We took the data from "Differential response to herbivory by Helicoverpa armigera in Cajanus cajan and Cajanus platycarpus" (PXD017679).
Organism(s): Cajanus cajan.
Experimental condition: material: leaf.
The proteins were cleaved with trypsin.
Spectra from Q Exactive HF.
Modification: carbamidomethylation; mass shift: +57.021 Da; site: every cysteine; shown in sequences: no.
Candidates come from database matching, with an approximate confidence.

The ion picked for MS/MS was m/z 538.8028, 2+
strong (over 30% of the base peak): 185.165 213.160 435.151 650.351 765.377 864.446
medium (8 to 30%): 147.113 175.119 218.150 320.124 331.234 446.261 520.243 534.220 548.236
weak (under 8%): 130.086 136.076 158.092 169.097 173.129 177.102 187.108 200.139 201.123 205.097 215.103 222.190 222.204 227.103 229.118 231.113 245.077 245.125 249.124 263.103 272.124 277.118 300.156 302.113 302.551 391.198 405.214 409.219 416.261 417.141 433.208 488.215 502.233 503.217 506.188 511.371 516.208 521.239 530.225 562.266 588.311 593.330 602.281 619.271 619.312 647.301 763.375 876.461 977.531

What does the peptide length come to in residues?
Residues: 10.

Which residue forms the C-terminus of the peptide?
Lysine [K].

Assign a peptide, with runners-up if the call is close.
VLVDGFDIAK
Assignment confidence: 99%

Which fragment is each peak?
147.113 = y1, 218.150 = y2, 331.234 = y3, 446.261 = y4, 593.330 = y5, 650.351 = y6, 765.377 = y7, 864.446 = y8, 977.531 = y9, 213.160 = b2, 130.086 = y1-17, 200.139 = y2-18, 201.123 = y2-17, 185.165 = a2, 177.102 = internal-GF-28, 187.108 = internal-VD-28, 205.097 = internal-GF, 215.103 = internal-VD, 229.118 = internal-DI, 263.103 = internal-FD, 272.124 = internal-VDG, 300.156 = internal-DIA, 320.124 = internal-DGF, 433.208 = internal-GFDI, 435.151 = internal-DGFD

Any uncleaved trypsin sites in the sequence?
Missed sites: 0.